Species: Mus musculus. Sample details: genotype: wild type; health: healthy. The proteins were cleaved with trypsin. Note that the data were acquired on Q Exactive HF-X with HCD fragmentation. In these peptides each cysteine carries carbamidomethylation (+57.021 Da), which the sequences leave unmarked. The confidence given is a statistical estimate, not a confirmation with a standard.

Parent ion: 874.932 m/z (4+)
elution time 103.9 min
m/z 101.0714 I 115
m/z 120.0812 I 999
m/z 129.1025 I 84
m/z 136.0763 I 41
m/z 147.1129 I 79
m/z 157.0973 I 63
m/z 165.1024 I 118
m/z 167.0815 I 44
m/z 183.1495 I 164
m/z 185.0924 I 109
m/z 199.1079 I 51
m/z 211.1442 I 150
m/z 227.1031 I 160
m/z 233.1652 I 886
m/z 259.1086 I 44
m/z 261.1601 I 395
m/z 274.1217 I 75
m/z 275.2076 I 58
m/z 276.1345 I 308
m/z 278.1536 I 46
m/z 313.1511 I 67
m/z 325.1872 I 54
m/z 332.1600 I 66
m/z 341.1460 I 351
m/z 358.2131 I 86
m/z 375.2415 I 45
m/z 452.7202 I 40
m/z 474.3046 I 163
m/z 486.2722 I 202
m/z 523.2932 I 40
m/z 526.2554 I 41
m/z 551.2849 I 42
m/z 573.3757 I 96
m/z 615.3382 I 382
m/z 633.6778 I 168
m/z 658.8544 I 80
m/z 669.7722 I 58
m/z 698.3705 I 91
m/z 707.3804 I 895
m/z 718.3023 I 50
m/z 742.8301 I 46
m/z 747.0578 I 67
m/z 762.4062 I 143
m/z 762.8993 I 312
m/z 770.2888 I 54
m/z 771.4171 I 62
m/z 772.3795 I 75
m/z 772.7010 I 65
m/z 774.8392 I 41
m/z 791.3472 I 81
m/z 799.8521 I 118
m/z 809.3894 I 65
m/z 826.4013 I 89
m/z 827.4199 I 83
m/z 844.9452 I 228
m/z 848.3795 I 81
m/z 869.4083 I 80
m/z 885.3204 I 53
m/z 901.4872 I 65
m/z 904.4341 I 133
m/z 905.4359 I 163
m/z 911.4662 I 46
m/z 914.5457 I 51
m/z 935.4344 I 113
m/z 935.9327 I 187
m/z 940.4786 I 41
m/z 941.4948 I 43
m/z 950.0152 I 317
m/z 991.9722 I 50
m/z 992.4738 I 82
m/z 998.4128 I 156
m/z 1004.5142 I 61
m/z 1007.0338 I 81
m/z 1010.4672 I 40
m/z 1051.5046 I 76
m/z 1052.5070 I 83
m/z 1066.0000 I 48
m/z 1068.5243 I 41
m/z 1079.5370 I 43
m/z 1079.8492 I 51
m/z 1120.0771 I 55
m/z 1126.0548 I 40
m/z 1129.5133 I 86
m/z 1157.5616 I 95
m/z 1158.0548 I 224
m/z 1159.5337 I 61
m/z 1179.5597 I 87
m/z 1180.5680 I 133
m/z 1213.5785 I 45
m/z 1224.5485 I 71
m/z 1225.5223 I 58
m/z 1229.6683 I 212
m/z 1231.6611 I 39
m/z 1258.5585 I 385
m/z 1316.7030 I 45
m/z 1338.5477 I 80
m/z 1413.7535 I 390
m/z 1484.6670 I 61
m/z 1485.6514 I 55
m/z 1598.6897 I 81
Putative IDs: {"FILDGWHEMEPENPLFQPSPSMNNLVAQKK": 0.99}
Formula: C158H238N40O46S2
Matched intensity: 72%
Cleavages seen: 17 of 29
Protein match: Hydroxyacyl-coenzyme A dehydrogenase, mitochondrial (Hadh, Q61425)
Protein positions: 272-301
Protein's organism: Mus musculus
Measured neutral mass: 3495.699 Da
Matched peaks: 147.1129 y1 | 275.2076 y2 | 474.3046 y4 | 573.3757 y5 | 914.5457 y8 | 523.2932 y9^2 | 1229.6683 y11 | 615.3382 y11^2 | 1316.7030 y12 | 658.8544 y12^2 | 1413.7535 y13 | 707.3804 y13^2 | 771.4171 y14^2 | 844.9452 y15^2 | 901.4872 y16^2 | 950.0152 y17^2 | 633.6778 y17^3 | 1007.0338 y18^2 | 1120.0771 y20^2 | 747.0578 y20^3 | 261.1601 b2 | 1129.5133 b9 | 1258.5585 b10 | 1484.6670 b12 | 742.8301 b12^2 | 1598.6897 b13 | 799.8521 b13^2 | 848.3795 b14^2 | 129.1025 y1-18 | 698.3705 y13-18^2 | 762.4062 y14-18^2 | 762.8993 y14-17^2 | 941.4948 y17-17^2 | 233.1652 a2 | 157.0973 internal PS-28 | 167.0815 internal PS-18 | 183.1495 internal PL-28 | 185.0924 internal PS | 199.1079 internal EP-28 | 211.1442 internal PL | 227.1031 internal EP | 276.1345 internal FQ | 313.1511 internal QPS | 325.1872 internal NPL | 341.1460 internal PEN | 358.2131 internal PLF | 486.2722 internal PLFQ | 551.2849 internal PENPL | 101.0714 imm Q | 120.0812 imm F